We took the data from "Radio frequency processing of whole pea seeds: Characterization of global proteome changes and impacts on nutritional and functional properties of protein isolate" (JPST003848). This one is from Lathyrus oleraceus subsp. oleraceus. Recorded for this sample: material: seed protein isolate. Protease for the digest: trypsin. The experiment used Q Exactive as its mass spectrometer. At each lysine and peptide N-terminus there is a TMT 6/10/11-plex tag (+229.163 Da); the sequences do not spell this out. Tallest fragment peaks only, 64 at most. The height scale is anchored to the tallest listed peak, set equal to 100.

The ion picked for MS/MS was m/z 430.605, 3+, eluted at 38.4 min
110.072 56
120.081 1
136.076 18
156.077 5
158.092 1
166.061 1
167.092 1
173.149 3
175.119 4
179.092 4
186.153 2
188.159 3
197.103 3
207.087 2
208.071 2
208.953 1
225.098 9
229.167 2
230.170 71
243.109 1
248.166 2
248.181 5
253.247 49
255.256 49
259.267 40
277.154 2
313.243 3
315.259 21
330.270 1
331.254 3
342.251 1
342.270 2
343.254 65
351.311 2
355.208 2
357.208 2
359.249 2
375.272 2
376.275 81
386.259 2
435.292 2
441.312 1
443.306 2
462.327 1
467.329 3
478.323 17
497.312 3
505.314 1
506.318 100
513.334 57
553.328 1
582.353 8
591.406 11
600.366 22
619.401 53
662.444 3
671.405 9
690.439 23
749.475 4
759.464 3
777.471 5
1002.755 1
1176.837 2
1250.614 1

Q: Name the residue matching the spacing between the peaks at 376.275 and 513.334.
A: gap=137.059; residue=histidine (H); residue mass=137.059

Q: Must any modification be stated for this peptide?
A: Nope.

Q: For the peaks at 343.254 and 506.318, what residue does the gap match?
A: The gap is 163.064, which matches tyrosine (Y), residue mass 163.063.

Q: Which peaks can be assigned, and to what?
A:
mz,ion
376.275,y1
513.334,y2
600.366,y3
671.405,y4
343.254,b1
506.318,b2
619.401,b3
690.439,b4
777.471,b5
359.249,y1-NH3
582.353,y3-H2O
759.464,b5-H2O
315.259,a1
478.323,a2
591.406,a3
662.444,a4
749.475,a5
197.103,SH-CO internal
207.087,SH-H2O internal
225.098,SH internal
277.154,YL internal
110.072,immonium H
136.076,immonium Y
230.170,whole tag

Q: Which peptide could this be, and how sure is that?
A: LYLASHK
Assignment confidence: very strong

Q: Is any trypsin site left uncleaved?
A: No, none.

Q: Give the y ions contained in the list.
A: y1, y2, y3 and y4.

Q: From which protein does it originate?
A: O-fucosyltransferase family protein (KIW84_051590, A0A9D4WLG4, Pisum sativum), residues 375 to 381; it is shared, with other genes numbering 2.